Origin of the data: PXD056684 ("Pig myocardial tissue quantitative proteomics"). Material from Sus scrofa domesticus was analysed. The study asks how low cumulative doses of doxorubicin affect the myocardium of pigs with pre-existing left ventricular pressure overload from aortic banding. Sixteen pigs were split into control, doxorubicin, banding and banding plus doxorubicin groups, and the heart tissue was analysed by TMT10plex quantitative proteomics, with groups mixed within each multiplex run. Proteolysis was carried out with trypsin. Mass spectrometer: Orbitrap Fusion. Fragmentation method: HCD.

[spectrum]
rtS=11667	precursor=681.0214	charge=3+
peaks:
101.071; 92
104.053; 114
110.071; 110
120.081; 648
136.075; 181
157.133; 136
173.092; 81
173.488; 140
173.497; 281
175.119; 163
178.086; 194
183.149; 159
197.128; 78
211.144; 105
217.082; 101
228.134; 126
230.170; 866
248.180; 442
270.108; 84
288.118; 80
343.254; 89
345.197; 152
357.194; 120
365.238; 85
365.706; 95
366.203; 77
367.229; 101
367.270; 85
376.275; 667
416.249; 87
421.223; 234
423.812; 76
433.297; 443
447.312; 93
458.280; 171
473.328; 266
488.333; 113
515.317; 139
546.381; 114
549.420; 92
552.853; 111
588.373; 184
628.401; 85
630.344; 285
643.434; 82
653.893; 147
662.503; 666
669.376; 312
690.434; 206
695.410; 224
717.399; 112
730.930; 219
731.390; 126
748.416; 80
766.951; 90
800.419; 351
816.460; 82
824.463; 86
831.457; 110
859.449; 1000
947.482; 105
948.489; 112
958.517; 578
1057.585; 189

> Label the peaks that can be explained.
104.05: Imm-M
120.08: Imm-F
230.17: whole tag
345.20: b1
376.28: y1
433.30: y2
458.28: b2
546.38: y3
669.38: b4
690.43: y5
800.42: b5
947.48: b6
948.49: b6 M+1

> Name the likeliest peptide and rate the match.
(tmt)-DIPNMFMDSAGSLGK(tmt)
Match confidence: 0.99